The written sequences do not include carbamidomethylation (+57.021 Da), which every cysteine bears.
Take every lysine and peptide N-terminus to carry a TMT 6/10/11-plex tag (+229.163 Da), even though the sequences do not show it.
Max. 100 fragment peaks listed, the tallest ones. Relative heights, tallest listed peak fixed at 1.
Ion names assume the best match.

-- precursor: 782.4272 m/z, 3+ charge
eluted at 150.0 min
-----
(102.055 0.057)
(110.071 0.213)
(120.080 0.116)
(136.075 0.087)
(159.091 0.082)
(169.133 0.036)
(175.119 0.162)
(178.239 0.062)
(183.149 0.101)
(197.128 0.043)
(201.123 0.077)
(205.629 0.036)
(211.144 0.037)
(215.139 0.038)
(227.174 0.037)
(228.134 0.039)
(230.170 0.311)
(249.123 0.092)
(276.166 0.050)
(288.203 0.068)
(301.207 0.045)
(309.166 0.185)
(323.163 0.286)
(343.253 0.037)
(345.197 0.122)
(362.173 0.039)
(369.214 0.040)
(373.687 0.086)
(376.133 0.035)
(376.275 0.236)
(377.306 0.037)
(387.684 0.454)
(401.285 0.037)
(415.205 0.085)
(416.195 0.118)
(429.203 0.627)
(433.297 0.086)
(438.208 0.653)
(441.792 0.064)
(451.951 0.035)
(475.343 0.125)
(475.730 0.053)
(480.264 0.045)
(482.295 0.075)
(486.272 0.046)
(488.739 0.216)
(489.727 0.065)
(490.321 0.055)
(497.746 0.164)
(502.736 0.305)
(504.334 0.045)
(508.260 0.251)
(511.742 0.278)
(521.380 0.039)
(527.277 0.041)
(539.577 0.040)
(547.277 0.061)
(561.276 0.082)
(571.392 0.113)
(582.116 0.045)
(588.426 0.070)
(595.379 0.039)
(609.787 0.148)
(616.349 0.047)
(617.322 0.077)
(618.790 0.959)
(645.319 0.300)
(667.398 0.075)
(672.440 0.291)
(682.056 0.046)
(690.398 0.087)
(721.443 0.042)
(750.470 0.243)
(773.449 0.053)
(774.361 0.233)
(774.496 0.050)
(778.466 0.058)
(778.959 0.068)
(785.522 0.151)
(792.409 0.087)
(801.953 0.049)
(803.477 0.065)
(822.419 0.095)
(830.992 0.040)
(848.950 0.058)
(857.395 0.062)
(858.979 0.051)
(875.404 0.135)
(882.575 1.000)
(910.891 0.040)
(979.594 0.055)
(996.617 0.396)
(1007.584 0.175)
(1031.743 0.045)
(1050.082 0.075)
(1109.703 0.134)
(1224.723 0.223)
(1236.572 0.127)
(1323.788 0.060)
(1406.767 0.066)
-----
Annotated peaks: 882.575 = y8, 618.790 = b8++, 438.208 = b5++, 429.203 = b5-H2O++, 387.684 = b4++, 996.617 = y9, 230.170 = whole tag, 502.736 = b6-H2O++, 645.319 = b3, 672.440 = y6, 323.163 = b3++, 511.742 = b6++, 508.260 = b2, 774.361 = b4, 1224.723 = y11, 110.071 = imm(H), 175.119 = y1, 785.522 = y7, 609.787 = b8-H2O++, 875.404 = b5, 1109.703 = y10, 1236.572 = b8, 345.197 = b1, 120.080 = imm(F), 571.392 = y5, 183.149 = internal PL-CO, 249.123 = internal TF, 136.075 = imm(Y), 561.276 = b7++, 617.322 = a3, 482.295 = internal PLTGI, 288.203 = y2, 441.792 = y8++, 857.395 = b5-H2O, 1323.788 = y12, 102.055 = imm(E), 979.594 = y9-NH3, 480.264 = a2, 197.128 = internal LT-H2O, 369.214 = internal PLTG, 362.173 = internal FVD, 595.379 = internal PLTGII, 228.134 = internal IN, 215.139 = internal LT, 227.174 = internal II, 401.285 = y3, 211.144 = internal PL
Peptide call: DYHETFVDINPLTGIILR, probability 99%
Modifications: only the fixed ones; Chemical formula: C105[13C]4H170N25[15N]O31; Matched intensity: 70%; Backbone bonds with an ion: 16 of 17; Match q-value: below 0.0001; From protein: Scavenger receptor class B member 2 (SCARB2, A0ABI7YPN9); Protein's organism: Felis catus; Neutral mass: 2344.260 Da

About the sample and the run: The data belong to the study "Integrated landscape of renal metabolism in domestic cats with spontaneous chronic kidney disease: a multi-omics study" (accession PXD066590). Sample species: Felis catus. Sample details: material: kidney cortex. The peptides come from proteins digested with trypsin. Mass spectrometer used: Orbitrap Fusion Lumos.